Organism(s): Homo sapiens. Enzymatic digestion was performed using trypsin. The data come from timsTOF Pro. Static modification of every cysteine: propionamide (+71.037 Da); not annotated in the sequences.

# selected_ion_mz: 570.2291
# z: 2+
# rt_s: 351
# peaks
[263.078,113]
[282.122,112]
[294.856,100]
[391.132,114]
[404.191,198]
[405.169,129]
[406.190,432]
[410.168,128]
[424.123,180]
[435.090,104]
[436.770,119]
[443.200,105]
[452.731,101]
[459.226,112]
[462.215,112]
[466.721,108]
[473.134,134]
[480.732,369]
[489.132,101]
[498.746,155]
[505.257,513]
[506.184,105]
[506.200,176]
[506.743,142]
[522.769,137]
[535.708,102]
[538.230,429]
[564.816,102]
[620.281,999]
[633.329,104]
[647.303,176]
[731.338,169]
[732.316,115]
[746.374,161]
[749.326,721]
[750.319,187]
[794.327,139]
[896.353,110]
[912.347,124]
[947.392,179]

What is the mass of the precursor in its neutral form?
From (m/z − 1.00728) × 2 we get 1138.444 Da.

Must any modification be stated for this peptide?
Yes, record oxidation on M4.

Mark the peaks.
391.13 is b4 | 406.19 is y3 | 505.26 is y4 | 506.20 is y8²⁺ | 538.23 is prec-CH4SO²⁺ | 620.28 is y5 | 749.33 is y6 | 896.35 is y7 | 947.39 is y8-CH4SO

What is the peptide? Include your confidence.
GADM[Oxidation]EDVCGR
Posterior probability: 0.99
Not ruled out: n/a

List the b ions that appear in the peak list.
b4.

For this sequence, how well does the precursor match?
The m/z should be 570.2264 in theory, so the error is +4.7 ppm.